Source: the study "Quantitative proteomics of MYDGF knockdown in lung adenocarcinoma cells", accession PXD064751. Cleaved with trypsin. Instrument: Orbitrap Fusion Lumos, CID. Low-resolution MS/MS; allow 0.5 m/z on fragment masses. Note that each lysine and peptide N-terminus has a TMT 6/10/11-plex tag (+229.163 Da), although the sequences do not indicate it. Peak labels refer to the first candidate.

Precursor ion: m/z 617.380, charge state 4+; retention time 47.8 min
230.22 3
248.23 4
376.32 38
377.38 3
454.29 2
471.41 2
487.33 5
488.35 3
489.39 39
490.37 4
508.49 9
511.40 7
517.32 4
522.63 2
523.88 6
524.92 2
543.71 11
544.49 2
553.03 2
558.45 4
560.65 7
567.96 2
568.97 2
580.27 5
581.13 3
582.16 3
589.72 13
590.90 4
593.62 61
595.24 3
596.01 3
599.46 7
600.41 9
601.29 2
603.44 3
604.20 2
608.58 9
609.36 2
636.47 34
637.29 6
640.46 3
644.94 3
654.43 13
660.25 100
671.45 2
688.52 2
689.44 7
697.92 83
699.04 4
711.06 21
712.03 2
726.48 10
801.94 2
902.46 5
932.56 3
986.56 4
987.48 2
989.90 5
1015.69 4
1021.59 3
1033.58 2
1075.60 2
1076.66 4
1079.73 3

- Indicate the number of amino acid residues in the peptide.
  Residue count: 15.

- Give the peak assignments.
  376.32 → y1 +K
489.39 → y2 +I
689.44 → y4 +EA
523.88 → y5++ +K
644.94 → y7++ +EI
726.48 → y8++ +Y
640.46 → b4
902.46 → b6 +FD
1015.69 → b7 +I
508.49 → b7++
589.72 → b8++ +Y
654.43 → b9++ +E
711.06 → b10++ +I
471.41 → y2-H2O
377.38 → y1 isotope
490.37 → y2 isotope

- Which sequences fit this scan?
  * TPVLFDIYEIKEAIK, probability 99%

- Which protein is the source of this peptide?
  Annexin A11 (ANXA11, P50995), residues 272 to 286.

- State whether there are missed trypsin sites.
  Number missed: 1, directly after K11.

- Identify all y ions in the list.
  y1, y2, y4, y5, y7 and y8.

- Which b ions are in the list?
  b4, b6, b7, b8, b9 and b10.